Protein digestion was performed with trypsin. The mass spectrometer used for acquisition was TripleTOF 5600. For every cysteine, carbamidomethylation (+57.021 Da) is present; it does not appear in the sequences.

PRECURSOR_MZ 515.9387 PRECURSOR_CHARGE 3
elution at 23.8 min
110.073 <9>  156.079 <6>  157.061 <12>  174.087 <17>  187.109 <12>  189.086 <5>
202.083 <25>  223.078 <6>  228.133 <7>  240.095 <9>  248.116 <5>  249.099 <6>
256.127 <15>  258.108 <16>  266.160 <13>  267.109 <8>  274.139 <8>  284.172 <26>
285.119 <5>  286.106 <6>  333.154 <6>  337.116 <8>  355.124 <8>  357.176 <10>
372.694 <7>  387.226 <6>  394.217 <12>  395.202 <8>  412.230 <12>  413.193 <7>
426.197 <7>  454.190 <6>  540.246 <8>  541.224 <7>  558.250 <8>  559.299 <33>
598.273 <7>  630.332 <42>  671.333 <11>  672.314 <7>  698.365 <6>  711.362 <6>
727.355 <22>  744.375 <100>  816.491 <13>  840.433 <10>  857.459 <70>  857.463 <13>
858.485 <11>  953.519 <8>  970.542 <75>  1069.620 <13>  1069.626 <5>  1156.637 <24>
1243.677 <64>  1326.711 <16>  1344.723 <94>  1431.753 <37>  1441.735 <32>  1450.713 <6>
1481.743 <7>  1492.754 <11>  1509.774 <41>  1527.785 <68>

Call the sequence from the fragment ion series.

In neutral form, the 3+ precursor at m/z 515.9387 has a mass of 1544.794 Da.

y series, C-terminal residue first, counted from water plus a proton (19.018):
y2 284.172: +265.154 = a gap (could be H + K, in either order)
y3 412.230: +128.058 = Q
y4 559.299: +147.069 = F
y5 630.332: +71.033 = A
y6 744.375: +114.043 = N
y7 857.463: +113.088 = L/I
y8 970.542: +113.079 = L/I
y9 1069.620: +99.078 = V
y10 1156.637: +87.017 = S
y11 1243.677: +87.040 = S
y12 1344.723: +101.046 = T
y13 1431.753: +87.030 = S
Whole peptide (MH+) minus the last y ion: 114.05 = N

These steps get as far as NSTSSVLLNAFQ(265.154 Da), leaving the gaps open. L is written for L/I.

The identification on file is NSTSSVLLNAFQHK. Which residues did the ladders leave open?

265.154: HK, 265.154 by calculation
Peptide mass: 1544.795 Da (calculated).

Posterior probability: 0.99
What each peak is:
110.073 H immonium
174.087 a2
187.109 internal SV
189.086 internal ST
202.083 b2
228.133 internal LN
256.127 internal SSV-H2O
266.160 y2-H2O
274.139 internal SSV
284.172 y2
285.119 b3-H2O
286.106 b3-NH3
333.154 internal NAF
372.694 y6++
387.226 internal SSVL
394.217 y3-H2O
395.202 y3-NH3
412.230 y3
413.193 internal FQH
558.250 b6-H2O
559.299 y4
630.332 y5
671.333 b7-H2O
672.314 b7-NH3
727.355 y6-NH3
744.375 y6
840.433 y7-NH3
857.463 y7
953.519 y8-NH3
970.542 y8
1069.620 y9
1156.637 y10
1243.677 y11
1326.711 y12-H2O
1344.723 y12
1431.753 y13